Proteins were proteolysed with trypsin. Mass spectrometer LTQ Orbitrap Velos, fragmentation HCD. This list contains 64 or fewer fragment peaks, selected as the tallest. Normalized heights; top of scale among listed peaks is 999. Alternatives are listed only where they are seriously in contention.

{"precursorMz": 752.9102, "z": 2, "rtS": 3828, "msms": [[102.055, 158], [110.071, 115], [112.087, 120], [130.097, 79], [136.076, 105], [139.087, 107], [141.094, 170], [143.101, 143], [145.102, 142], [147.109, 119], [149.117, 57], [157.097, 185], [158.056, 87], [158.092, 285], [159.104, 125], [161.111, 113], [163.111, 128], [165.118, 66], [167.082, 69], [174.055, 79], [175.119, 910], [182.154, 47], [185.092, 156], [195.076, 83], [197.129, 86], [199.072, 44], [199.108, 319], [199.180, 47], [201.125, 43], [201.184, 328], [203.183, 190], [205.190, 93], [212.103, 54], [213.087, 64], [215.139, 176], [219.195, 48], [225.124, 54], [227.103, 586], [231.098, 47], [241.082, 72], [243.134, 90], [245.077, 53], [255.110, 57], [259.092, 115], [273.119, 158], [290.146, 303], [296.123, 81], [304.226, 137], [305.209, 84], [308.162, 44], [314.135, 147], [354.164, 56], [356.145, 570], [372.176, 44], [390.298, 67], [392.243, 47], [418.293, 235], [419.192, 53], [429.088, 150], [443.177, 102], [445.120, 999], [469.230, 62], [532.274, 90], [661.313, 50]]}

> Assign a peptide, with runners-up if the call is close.
(+304.21)-ILSPEELEDR (prob. 99%)

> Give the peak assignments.
175.119: y(1) | 356.145: int. PEE | 290.146: y(2) | 158.092: y(1)-NH3 | 418.293: b(1) | 102.055: immonium E | 273.119: y(2)-NH3 | 314.135: int. SPE | 112.087: immonium R-NH3 | 443.177: int. SPEE | 532.274: y(4) | 305.209: cleaved tag | 296.123: int. SPE-H2O | 390.298: a(1) | 469.230: int. PEEL | 354.164: int. EEL-H2O | 419.192: y(3) | 661.313: y(5) | 372.176: int. EEL